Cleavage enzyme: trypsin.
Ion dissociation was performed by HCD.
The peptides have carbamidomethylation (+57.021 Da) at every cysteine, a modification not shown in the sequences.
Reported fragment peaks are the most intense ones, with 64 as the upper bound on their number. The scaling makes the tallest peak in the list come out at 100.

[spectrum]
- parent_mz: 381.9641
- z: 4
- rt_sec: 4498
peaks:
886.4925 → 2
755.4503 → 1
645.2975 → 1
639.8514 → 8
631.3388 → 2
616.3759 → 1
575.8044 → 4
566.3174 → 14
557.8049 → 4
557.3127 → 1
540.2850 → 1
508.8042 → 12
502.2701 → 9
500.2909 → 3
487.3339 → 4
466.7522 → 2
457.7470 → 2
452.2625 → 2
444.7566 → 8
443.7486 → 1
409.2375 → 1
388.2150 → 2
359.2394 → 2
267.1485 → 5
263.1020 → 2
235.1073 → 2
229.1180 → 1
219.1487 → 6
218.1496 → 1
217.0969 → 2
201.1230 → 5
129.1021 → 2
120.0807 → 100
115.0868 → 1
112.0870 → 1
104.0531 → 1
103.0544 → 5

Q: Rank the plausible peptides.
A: VFFDLMREIRAK
Confidence: 99%

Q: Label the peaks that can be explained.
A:
immonium M	104.0531
immonium R-NH3	112.0870
immonium F	120.0807
y1-H2O	129.1021
y2-NH3	201.1230
y2	218.1496
a2	219.1487
internal-DL	229.1180
internal-FD-CO	235.1073
internal-FD	263.1020
y7-NH3++	443.7486
y7++	452.2625
y4	487.3339
y8-NH3++	500.2909
y8++	508.8042
y9-H2O++	557.3127
y9-NH3++	557.8049
y9++	566.3174
y5	616.3759
y10-NH3++	631.3388
y10++	639.8514
y6-NH3	755.4503
y7-NH3	886.4925

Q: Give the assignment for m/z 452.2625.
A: Identity of m/z 452.2625: y7++ - the last 7 residues (MREIRAK), charge 2+.

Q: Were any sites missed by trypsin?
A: 2 in total, after R7 and R10.

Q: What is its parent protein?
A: Ras-related protein Ral-B (Ralb, Q9JIW9), residues 168 to 179.